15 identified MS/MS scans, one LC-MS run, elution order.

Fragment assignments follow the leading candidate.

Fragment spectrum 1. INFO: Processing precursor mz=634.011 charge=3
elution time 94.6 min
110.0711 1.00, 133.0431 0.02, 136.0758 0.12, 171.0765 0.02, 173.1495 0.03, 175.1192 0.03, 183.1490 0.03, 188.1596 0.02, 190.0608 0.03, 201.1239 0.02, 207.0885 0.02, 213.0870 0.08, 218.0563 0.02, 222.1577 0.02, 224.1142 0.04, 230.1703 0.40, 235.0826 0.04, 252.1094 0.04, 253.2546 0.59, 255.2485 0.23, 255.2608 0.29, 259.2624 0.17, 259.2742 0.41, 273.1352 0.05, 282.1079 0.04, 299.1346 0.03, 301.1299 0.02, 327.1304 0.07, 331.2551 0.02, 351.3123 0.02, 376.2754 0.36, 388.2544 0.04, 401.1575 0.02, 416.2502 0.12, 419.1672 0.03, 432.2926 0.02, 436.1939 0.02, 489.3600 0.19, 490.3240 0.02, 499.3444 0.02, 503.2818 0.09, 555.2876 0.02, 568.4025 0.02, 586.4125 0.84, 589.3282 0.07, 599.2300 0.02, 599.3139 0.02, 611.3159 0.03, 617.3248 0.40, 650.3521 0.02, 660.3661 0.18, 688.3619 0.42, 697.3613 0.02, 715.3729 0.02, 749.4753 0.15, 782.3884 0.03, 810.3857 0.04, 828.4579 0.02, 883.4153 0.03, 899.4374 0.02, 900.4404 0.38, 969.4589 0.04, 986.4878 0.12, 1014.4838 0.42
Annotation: 376.2754: y1, 489.3600: y2, 586.4125: y3, 749.4753: y4, 416.2502: b1, 503.2818: b2, 617.3248: b3, 688.3619: b4, 900.4404: b6, 1014.4838: b7, 568.4025: y3-H2O, 599.3139: b3-H2O, 883.4153: b6-NH3, 388.2544: a1, 589.3282: a3, 660.3661: a4, 986.4878: a7, 213.0870: internal PD, 224.1142: internal NH-CO, 252.1094: internal NH, 273.1352: internal HY-CO, 301.1299: internal HY, 327.1304: internal PDN, 110.0711: imm H, 136.0758: imm Y, 230.1703: tag ion
Plausible peptides:
1) (+229.16)-WSNAPDNHYPLK(+229.16)	firm
PTMs: a TMT 6/10/11-plex tag on the N-terminus and a TMT 6/10/11-plex tag on K12 | Theoretical neutral mass: 1899.0045 Da | Precursor neutral mass: 1899.011 Da

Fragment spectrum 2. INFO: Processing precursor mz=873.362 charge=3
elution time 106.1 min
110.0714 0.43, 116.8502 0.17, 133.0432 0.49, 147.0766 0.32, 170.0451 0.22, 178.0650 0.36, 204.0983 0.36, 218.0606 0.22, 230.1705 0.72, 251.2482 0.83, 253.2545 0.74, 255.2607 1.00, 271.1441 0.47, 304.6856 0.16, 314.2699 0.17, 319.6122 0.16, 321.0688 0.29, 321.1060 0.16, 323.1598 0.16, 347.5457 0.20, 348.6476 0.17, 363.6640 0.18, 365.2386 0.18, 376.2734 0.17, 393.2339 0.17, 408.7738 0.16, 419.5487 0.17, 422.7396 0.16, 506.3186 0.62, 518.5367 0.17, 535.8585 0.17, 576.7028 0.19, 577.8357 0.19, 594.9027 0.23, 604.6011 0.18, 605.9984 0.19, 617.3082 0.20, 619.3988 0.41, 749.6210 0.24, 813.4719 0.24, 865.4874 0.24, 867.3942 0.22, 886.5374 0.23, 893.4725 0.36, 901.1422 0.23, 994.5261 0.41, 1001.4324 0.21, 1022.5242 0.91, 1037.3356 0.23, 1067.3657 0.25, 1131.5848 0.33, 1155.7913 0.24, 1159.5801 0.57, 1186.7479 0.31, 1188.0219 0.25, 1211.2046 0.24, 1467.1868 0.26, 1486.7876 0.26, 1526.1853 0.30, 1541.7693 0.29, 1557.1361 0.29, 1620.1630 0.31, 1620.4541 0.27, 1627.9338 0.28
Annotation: 147.0766: y1, 204.0983: y2, 393.2339: b1, 506.3186: b2, 619.3988: b3, 893.4725: b6, 1022.5242: b7, 1159.5801: b8, 365.2386: a1, 865.4874: a6, 994.5261: a7, 1131.5848: a8, 110.0714: imm H, 133.0432: imm C(cam), 230.1705: tag ion
Plausible peptides:
1) (+229.16)-YLLGGC(+57.02)EHPSC(+57.02)GPNYC(+57.02)C(+57.02)C(+57.02)GQ	good
PTMs: a TMT 6/10/11-plex tag on the N-terminus, carbamidomethylation on C6, carbamidomethylation on C11, carbamidomethylation on C16, carbamidomethylation on C17 and carbamidomethylation on C18 | Theoretical neutral mass: 2617.0479 Da | Precursor neutral mass: 2617.064 Da

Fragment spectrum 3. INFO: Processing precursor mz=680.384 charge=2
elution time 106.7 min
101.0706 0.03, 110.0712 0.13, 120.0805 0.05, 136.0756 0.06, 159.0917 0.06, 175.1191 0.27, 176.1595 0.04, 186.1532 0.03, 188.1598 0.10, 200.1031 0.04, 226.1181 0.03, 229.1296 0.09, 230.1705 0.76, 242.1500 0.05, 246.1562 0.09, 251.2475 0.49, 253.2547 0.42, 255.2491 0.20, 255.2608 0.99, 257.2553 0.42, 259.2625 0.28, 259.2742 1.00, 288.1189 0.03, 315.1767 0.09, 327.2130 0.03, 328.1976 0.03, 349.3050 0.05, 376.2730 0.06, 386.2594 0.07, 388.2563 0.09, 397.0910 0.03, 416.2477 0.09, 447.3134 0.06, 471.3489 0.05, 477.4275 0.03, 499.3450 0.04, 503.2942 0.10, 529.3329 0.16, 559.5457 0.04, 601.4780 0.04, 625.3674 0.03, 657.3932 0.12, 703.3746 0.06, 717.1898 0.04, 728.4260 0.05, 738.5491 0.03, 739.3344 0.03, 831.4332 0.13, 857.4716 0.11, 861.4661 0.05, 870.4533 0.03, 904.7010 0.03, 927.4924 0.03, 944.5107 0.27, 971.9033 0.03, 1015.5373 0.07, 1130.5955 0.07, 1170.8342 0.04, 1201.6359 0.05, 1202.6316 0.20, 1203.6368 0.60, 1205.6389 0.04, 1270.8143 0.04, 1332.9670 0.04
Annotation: 175.1191: y1, 246.1562: y2, 503.2942: y5, 703.3746: y7, 831.4332: y8, 416.2477: b1, 529.3329: b2, 657.3932: b3, 728.4260: b4, 857.4716: b5, 944.5107: b6, 1015.5373: b7, 229.1296: y2-NH3, 327.2130: y3-H2O, 328.1976: y3-NH3, 388.2563: a1, 242.1500: internal AVA, 288.1189: internal AES, 101.0706: imm Q, 159.0917: imm W, 230.1705: tag ion
Plausible peptides:
1) (+229.16)-WLQAESAVAR	firm
PTMs: a TMT 6/10/11-plex tag on the N-terminus | Theoretical neutral mass: 1358.7509 Da | Precursor neutral mass: 1358.753 Da

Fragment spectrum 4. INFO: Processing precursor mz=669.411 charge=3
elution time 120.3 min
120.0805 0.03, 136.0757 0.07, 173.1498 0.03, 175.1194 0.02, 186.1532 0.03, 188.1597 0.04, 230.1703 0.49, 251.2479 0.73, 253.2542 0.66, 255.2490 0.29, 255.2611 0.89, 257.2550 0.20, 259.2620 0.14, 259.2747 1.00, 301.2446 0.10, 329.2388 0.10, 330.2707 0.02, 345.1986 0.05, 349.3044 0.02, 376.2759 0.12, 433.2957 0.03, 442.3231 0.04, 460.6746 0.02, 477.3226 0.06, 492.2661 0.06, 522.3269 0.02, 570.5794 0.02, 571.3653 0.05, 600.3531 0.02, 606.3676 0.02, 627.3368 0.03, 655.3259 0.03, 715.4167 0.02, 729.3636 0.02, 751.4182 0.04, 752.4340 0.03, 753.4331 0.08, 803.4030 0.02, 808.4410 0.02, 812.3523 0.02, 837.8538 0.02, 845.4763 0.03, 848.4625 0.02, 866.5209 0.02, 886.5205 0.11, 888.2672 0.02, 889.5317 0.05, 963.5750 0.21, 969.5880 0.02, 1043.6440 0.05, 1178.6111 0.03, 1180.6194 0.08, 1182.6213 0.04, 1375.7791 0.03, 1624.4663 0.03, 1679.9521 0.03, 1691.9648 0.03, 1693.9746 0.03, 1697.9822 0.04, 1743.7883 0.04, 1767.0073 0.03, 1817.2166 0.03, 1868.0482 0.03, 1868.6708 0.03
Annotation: 376.2759: y1, 477.3226: y2, 606.3676: y3, 753.4331: y4, 866.5209: y5, 963.5750: y6, 329.2388: b1, 442.3231: b2, 571.3653: b3, 1043.6440: b5, 522.3269: b5^2, 301.2446: a1, 120.0805: imm F, 230.1703: tag ion
Plausible peptides:
1) (+229.16)-VIEK(+229.16)DPLFETK(+229.16)	good
PTMs: a TMT 6/10/11-plex tag on the N-terminus, a TMT 6/10/11-plex tag on K4 and a TMT 6/10/11-plex tag on K11 | Theoretical neutral mass: 2005.2068 Da | Precursor neutral mass: 2005.211 Da

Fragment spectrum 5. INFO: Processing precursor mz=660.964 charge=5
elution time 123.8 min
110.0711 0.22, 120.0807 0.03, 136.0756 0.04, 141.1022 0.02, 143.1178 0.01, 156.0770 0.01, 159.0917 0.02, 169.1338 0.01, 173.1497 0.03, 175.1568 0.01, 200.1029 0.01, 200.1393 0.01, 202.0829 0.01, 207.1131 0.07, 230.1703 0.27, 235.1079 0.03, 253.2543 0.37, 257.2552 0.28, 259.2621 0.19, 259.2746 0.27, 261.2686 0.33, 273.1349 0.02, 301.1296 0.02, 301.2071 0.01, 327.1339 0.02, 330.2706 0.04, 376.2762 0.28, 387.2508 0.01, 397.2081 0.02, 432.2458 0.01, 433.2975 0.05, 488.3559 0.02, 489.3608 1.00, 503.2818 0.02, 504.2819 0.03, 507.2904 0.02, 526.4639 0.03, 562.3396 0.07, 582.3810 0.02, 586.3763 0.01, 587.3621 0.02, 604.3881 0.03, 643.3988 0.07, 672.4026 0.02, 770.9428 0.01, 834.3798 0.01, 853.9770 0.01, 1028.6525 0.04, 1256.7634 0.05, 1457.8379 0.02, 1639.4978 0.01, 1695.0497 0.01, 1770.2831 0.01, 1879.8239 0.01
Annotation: 376.2762: y1, 433.2975: y2, 562.3396: y3, 387.2508: b3^2, 1028.6525: b6, 1256.7634: b8, 672.4026: b9^2, 1457.8379: b10, 770.9428: b11-H2O^2, 110.0711: imm H, 136.0756: imm Y, 230.1703: tag ion
Plausible peptides:
1) (+229.16)-K(+229.16)ADIAAIDSNTLHYYLQEHPEGK(+229.16)	good
PTMs: a TMT 6/10/11-plex tag on the N-terminus, a TMT 6/10/11-plex tag on K1 and a TMT 6/10/11-plex tag on K23 | Theoretical neutral mass: 3299.7759 Da | Precursor neutral mass: 3299.784 Da

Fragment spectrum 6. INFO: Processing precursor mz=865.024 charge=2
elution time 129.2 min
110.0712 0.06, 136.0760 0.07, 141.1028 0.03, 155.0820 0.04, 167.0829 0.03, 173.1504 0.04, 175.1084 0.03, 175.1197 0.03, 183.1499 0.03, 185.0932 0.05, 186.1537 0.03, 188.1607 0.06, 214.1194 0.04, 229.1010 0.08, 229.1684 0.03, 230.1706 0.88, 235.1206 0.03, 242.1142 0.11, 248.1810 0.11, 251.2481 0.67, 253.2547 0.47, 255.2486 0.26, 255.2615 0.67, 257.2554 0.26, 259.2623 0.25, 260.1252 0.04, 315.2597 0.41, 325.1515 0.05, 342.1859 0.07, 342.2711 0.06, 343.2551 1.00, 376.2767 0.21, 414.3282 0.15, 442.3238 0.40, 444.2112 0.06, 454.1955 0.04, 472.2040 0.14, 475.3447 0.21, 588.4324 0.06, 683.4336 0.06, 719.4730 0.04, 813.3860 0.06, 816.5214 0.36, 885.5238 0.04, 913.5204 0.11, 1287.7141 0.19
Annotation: 376.2767: y1, 475.3447: y2, 588.4324: y3, 719.4730: y4, 816.5214: y5, 1287.7141: y10, 343.2551: b1, 442.3238: b2, 683.4336: b5, 913.5204: b7, 315.2597: a1, 414.3282: a2, 885.5238: a7, 242.1142: internal PGS, 342.1859: internal PMI, 472.2040: internal PGSTE, 230.1706: tag ion
Plausible peptides:
1) (+229.16)-LVPGSTEPMIVK(+229.16)	firm
PTMs: a TMT 6/10/11-plex tag on the N-terminus and a TMT 6/10/11-plex tag on K12 | Theoretical neutral mass: 1728.0261 Da | Precursor neutral mass: 1728.033 Da

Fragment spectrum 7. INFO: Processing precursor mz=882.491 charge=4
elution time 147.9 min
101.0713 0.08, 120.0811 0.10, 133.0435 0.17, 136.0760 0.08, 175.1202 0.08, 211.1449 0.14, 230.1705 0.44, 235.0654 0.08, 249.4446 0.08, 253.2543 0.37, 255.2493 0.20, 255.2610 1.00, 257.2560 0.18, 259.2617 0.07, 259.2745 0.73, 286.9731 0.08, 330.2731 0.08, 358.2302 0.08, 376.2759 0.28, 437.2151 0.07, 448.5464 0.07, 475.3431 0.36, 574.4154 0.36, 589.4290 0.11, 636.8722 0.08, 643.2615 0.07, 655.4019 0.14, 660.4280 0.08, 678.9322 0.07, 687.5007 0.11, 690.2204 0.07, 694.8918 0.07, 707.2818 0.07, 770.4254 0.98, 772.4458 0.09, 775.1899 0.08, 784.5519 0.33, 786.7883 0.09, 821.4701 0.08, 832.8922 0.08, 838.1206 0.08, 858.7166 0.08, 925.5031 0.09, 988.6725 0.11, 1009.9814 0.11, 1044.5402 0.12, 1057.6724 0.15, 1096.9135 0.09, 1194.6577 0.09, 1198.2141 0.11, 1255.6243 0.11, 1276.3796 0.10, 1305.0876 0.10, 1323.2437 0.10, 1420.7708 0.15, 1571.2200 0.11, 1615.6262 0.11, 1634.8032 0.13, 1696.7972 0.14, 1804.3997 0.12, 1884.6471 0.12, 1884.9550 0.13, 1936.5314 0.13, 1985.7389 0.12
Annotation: 376.2759: y1, 475.3431: y2, 574.4154: y3, 687.5007: y4, 784.5519: y5, 358.2302: b1, 655.4019: b4, 770.4254: b5, 1255.6243: b9, 101.0713: imm Q, 133.0435: imm C(cam), 230.1705: tag ion
Plausible peptides:
1) (+229.16)-QSPIDIC(+57.02)PDK(+229.16)ITC(+57.02)DQQLANSPLVVK(+229.16)	good
PTMs: a TMT 6/10/11-plex tag on the N-terminus, carbamidomethylation on C7, a TMT 6/10/11-plex tag on K10, carbamidomethylation on C13 and a TMT 6/10/11-plex tag on K25 | Theoretical neutral mass: 3525.9144 Da | Precursor neutral mass: 3525.935 Da

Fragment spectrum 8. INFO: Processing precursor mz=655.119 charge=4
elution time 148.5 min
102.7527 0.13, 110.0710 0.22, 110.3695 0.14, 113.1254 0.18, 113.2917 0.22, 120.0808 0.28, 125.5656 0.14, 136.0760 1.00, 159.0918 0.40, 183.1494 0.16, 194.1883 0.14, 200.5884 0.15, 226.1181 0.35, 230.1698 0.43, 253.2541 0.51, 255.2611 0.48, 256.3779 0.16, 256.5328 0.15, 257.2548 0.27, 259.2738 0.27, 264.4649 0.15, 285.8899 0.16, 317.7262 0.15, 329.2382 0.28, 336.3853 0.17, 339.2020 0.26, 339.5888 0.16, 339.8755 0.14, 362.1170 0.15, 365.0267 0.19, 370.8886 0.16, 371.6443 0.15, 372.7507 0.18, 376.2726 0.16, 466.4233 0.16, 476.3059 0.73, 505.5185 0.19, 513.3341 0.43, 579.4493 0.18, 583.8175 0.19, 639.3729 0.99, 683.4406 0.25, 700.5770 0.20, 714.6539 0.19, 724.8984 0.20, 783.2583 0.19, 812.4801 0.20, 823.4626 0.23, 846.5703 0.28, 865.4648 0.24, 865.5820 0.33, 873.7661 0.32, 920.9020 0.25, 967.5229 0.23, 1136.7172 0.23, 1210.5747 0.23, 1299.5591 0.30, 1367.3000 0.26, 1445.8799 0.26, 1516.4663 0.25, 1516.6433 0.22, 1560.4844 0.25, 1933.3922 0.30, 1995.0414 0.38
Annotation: 376.2726: y1, 513.3341: y2, 683.4406: y4, 812.4801: y5, 329.2382: b1, 476.3059: b2, 639.3729: b3, 865.4648: b5, 339.2020: internal QPI, 110.0710: imm H, 120.0808: imm F, 136.0760: imm Y, 230.1698: tag ion
Plausible peptides:
1) (+229.16)-VFYPETYQPIPQLEAVHK(+229.16)	good
PTMs: a TMT 6/10/11-plex tag on the N-terminus and a TMT 6/10/11-plex tag on K18 | Theoretical neutral mass: 2616.4358 Da | Precursor neutral mass: 2616.447 Da

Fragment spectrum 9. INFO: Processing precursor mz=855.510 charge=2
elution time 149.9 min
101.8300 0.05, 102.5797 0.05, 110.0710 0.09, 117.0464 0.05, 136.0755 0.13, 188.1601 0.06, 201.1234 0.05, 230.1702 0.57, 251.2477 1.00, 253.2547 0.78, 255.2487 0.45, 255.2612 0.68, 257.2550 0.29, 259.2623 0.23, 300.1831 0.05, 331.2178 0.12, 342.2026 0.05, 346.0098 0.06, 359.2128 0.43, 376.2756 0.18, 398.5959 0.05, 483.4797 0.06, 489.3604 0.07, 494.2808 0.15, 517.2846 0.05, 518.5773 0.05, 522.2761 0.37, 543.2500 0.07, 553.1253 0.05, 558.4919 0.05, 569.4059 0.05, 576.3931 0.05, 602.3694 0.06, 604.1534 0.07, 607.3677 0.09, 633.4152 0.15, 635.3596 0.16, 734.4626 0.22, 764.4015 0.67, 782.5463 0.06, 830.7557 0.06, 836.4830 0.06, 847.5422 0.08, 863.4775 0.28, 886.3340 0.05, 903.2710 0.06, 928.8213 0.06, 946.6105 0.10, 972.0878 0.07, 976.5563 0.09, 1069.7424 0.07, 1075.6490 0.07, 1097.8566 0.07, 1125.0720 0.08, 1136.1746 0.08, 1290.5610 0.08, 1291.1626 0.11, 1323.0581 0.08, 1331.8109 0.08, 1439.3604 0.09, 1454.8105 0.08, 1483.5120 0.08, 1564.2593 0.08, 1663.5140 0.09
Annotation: 376.2756: y1, 489.3604: y2, 576.3931: y3, 633.4152: y4, 734.4626: y5, 847.5422: y6, 946.6105: y7, 1075.6490: y8, 359.2128: b1, 522.2761: b2, 635.3596: b3, 764.4015: b4, 863.4775: b5, 976.5563: b6, 331.2178: a1, 494.2808: a2, 607.3677: a3, 342.2026: internal IEV, 136.0755: imm Y, 230.1702: tag ion
Plausible peptides:
1) (+229.16)-EYIEVITGSIK(+229.16)	firm
PTMs: a TMT 6/10/11-plex tag on the N-terminus and a TMT 6/10/11-plex tag on K11 | Theoretical neutral mass: 1709.0017 Da | Precursor neutral mass: 1709.005 Da

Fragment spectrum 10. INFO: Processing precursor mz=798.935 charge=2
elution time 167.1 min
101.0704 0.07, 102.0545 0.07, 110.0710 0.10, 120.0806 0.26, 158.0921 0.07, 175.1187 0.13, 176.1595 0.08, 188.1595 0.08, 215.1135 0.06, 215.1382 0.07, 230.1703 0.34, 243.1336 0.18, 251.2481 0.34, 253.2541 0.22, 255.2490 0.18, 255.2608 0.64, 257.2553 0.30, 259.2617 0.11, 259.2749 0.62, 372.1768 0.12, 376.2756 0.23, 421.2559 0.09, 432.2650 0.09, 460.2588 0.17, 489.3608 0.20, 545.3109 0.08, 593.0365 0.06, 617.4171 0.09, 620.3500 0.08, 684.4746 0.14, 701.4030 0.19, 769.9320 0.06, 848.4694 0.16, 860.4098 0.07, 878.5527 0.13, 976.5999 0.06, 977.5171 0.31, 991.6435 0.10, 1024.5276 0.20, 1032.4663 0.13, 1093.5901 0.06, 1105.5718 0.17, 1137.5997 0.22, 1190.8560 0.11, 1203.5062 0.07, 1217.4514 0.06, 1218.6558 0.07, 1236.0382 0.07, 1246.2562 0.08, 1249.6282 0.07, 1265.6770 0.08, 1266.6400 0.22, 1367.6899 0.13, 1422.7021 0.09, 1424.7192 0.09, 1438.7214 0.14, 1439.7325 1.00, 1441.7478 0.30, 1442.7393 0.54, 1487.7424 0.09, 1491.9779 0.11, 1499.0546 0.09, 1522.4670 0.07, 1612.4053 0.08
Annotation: 175.1187: y1, 620.3500: y5, 1024.5276: y9, 1137.5997: y10, 1266.6400: y11, 460.2588: b2, 701.4030: b5, 848.4694: b6, 977.5171: b7, 1105.5718: b8, 1218.6558: b9, 158.0921: y1-NH3, 215.1135: y2-NH3, 1249.6282: y11-NH3, 432.2650: a2, 101.0704: imm Q, 102.0545: imm E, 120.0806: imm F, 230.1703: tag ion
Plausible peptides:
1) (+229.16)-TELAGFEQLFGR	firm
PTMs: a TMT 6/10/11-plex tag on the N-terminus | Theoretical neutral mass: 1595.8510 Da | Precursor neutral mass: 1595.855 Da

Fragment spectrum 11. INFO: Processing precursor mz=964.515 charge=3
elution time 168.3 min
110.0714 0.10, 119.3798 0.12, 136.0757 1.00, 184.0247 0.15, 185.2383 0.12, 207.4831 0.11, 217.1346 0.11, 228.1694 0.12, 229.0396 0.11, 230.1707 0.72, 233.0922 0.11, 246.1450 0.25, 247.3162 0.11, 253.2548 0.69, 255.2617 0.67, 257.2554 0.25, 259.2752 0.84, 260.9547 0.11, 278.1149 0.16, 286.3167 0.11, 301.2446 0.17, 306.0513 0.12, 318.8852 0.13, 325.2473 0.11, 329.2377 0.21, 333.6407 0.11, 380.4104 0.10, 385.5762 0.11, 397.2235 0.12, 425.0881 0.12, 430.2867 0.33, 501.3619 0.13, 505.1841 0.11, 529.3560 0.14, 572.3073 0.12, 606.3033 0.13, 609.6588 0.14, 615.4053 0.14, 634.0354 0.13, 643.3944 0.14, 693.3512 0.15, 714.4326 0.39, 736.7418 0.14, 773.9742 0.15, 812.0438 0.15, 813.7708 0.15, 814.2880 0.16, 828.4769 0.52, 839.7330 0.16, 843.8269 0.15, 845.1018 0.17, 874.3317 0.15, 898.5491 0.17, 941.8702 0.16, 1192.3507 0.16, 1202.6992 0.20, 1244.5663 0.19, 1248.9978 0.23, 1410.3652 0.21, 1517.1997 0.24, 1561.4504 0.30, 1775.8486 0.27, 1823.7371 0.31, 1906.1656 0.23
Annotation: 246.1450: y2, 329.2377: b1, 430.2867: b2, 529.3560: b3, 643.3944: b4, 714.4326: b5, 828.4769: b6, 301.2446: a1, 501.3619: a3, 615.4053: a4, 278.1149: internal YGG, 136.0757: imm Y, 230.1707: tag ion
Plausible peptides:
1) (+229.16)-VTVNANYGGDK(+229.16)TNYATLLEYNI	good
PTMs: a TMT 6/10/11-plex tag on the N-terminus and a TMT 6/10/11-plex tag on K11 | Theoretical neutral mass: 2890.5118 Da | Precursor neutral mass: 2890.523 Da

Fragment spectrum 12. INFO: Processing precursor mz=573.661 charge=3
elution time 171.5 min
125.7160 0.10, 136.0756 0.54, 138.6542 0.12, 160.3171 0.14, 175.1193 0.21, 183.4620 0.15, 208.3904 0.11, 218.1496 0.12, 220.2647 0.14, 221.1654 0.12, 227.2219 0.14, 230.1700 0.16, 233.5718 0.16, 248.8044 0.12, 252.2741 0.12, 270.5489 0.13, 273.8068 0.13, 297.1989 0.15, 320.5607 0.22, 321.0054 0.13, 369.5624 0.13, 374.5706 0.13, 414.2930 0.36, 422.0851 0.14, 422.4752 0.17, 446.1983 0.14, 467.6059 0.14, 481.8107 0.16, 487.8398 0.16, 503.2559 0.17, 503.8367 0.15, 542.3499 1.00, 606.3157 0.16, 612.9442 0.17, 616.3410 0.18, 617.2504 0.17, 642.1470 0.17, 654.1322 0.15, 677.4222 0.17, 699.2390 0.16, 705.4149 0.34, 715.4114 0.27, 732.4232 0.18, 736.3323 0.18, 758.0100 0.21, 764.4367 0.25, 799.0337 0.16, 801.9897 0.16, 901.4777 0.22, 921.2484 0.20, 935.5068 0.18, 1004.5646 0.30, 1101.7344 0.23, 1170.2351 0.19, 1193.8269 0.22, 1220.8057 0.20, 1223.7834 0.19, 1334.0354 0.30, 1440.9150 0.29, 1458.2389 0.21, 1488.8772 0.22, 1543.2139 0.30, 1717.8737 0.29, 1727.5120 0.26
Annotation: 175.1193: y1, 503.2559: y4, 616.3410: y5, 715.4114: y6, 901.4777: y8, 414.2930: b2, 542.3499: b3, 705.4149: b4, 1004.5646: b7, 677.4222: a4, 136.0756: imm Y, 230.1700: tag ion
Plausible peptides:
1) (+229.16)-IAQYLGEVLEAQR	firm
PTMs: a TMT 6/10/11-plex tag on the N-terminus | Theoretical neutral mass: 1717.9566 Da | Precursor neutral mass: 1717.961 Da

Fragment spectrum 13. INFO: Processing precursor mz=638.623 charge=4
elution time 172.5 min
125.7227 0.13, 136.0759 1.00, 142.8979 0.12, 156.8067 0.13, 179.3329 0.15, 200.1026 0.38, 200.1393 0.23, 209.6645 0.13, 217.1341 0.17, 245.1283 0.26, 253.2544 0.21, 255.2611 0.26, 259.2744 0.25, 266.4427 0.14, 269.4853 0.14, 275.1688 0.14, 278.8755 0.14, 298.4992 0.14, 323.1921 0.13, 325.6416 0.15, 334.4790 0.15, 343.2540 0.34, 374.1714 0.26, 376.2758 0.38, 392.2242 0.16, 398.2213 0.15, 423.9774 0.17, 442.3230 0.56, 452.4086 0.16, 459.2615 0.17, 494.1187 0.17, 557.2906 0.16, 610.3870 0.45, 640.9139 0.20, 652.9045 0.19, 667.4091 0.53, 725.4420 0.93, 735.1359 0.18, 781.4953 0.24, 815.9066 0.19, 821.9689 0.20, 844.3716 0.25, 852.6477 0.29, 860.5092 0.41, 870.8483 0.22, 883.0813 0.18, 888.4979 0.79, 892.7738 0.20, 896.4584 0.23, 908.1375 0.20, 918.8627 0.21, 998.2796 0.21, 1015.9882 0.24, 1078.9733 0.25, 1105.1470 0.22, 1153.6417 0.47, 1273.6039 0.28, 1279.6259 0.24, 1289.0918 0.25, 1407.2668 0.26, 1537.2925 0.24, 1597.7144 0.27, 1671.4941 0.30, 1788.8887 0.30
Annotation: 376.2758: y1, 610.3870: y3, 667.4091: y4, 343.2540: b1, 442.3230: b2, 725.4420: b5, 888.4979: b6, 860.5092: a6, 374.1714: internal PFE, 136.0759: imm Y
Plausible peptides:
1) (+229.16)-LVPEGYIAQVVPFELGPHK(+229.16)	good
PTMs: a TMT 6/10/11-plex tag on the N-terminus and a TMT 6/10/11-plex tag on K19 | Theoretical neutral mass: 2550.4616 Da | Precursor neutral mass: 2550.463 Da

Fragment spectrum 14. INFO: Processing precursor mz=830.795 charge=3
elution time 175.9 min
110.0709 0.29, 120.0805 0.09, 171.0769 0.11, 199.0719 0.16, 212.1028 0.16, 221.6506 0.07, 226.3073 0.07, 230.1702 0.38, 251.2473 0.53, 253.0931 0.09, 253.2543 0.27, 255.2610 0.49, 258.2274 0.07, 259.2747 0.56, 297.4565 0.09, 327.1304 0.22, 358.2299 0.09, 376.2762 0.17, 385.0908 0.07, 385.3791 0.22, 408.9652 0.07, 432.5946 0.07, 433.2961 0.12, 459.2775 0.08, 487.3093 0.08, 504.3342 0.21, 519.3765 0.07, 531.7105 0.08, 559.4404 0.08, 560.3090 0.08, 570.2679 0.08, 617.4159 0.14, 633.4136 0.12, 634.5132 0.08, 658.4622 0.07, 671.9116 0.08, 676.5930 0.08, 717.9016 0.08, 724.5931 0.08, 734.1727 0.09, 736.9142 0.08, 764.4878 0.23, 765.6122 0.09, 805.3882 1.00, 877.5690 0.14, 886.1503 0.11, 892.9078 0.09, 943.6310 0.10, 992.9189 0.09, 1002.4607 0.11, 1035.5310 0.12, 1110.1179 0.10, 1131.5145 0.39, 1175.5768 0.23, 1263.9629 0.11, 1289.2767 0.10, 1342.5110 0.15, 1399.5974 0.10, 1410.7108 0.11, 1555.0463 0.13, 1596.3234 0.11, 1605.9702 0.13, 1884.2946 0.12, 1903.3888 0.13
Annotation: 376.2762: y1, 504.3342: y2, 617.4159: y3, 764.4878: y4, 877.5690: y5, 358.2299: b1, 459.2775: b2, 805.3882: b6, 1131.5145: b9, 487.3093: y2-NH3, 671.9116: y9-NH3^2, 327.1304: internal DPN, 120.0805: imm F, 230.1702: tag ion
Plausible peptides:
1) (+229.16)-QTSSGDPNDLIQQLFIQK(+229.16)	firm
PTMs: a TMT 6/10/11-plex tag on the N-terminus and a TMT 6/10/11-plex tag on K18 | Theoretical neutral mass: 2489.3531 Da | Precursor neutral mass: 2489.363 Da

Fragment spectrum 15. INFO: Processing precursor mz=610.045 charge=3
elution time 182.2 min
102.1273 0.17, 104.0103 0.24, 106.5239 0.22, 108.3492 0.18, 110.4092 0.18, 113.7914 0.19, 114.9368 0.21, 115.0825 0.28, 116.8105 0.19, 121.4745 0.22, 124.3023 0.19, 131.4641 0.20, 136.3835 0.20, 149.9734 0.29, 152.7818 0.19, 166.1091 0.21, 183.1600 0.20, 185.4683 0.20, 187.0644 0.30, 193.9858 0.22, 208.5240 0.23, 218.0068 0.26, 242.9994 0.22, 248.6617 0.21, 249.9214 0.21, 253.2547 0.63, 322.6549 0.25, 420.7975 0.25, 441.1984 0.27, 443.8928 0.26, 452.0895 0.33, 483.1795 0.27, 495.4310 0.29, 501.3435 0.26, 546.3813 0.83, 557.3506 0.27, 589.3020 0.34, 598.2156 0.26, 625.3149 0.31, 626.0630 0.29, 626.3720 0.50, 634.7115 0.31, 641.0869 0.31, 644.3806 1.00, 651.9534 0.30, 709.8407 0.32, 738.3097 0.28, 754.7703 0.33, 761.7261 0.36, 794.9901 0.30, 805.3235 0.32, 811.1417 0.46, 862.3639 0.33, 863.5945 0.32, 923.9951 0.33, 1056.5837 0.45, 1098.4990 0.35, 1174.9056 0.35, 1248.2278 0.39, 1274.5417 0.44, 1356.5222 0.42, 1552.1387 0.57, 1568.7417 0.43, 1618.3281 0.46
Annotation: 546.3813: y3, 557.3506: b3, 644.3806: b4, 1056.5837: b8, 626.3720: b4-H2O
Plausible peptides:
1) (+229.16)-LDVSPISDIIGIK(+229.16)	good
PTMs: a TMT 6/10/11-plex tag on the N-terminus and a TMT 6/10/11-plex tag on K13 | Theoretical neutral mass: 1827.1123 Da | Precursor neutral mass: 1827.113 Da

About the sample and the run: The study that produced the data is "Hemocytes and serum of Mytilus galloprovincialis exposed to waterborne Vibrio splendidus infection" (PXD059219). The sample was obtained from Mytilus galloprovincialis. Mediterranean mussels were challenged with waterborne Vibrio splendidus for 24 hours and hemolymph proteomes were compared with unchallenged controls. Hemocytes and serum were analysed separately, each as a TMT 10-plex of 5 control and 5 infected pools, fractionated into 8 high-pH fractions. Hemolymph pools centrifuged into hemocytes and serum; urea/thiourea/CHAPS lysis, acetone precipitation, TCEP/IAA, trypsin digestion; TMT-10plex labelling (5 control, 5 infected), high-pH reversed-phase fractionation into 8 fractions; nanoLC-MS/MS on LTQ-Orbitrap Elite. Conditions of this sample: run type: fraction series; material: hemocytes; tmt mix: 5 control and 5 Vibrio splendidus infected pools; fraction: high pH fraction 6. The proteins underwent trypsin digestion. Mass spectrometer used: LTQ Orbitrap Elite.